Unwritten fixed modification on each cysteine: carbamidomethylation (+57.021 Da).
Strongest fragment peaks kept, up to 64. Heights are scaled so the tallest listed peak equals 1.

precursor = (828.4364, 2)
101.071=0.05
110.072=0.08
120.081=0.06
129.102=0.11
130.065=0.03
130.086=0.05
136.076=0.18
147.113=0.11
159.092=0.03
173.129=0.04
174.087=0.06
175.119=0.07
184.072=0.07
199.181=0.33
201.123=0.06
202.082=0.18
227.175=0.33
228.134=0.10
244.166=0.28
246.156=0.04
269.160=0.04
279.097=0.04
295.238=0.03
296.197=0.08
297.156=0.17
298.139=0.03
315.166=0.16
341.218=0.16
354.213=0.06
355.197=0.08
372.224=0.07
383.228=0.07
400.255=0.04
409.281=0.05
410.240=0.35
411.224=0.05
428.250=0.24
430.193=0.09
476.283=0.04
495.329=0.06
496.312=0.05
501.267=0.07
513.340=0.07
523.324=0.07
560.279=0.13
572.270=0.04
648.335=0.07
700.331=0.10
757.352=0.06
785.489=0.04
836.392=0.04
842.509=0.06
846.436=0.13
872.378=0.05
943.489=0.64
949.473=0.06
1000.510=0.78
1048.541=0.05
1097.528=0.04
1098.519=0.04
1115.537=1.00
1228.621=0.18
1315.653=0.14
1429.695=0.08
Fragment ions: immonium Q (101.071), immonium F (120.081), y1-H2O (129.102), y1-NH3 (130.086), y1 (147.113), internal-SI-CO (173.129), internal-NS-CO (174.087), internal-NS-H2O (184.072), a2 (199.181), internal-SI (201.123), internal-NS (202.082), b2 (227.175), internal-LN (228.134), y2 (244.166), internal-LNS-H2O (297.156), internal-LNS (315.166), b3 (341.218), y3-H2O (354.213), y3-NH3 (355.197), y3 (372.224), a4 (400.255), b4-H2O (410.240), b4-NH3 (411.224), b4 (428.250), internal-NSID (430.193), y4 (501.267), b5-H2O (523.324), internal-PPTFE (572.270), y5 (648.335), internal-PPTFEQ (700.331), y7 (846.436), y8 (943.489), y9 (1000.510), y10-H2O (1097.528), y10-NH3 (1098.519), y10 (1115.537), y11 (1228.621), y12 (1315.653), y13 (1429.695)
Shortlist:
1) LLNSIDGPPTFEQPK	0.99
Molecular formula: C75H118N18O24
Monoisotopic mass: 1654.8566 Da
Mass error: +1.0 ppm
Bond coverage: 12 of 14

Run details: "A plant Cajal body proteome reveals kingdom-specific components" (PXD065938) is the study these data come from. The sample derives from Nicotiana benthamiana. Recorded for this sample: material: leaf; extract: streptavidin-enriched biotinylated proteins; treatment: biotin labelling; method: Q Exactive HF, top7; pooled peak list. Proteins were proteolysed with trypsin. Processing: isotope clusters collapsed and converted to charge 1; other peaks left as measured.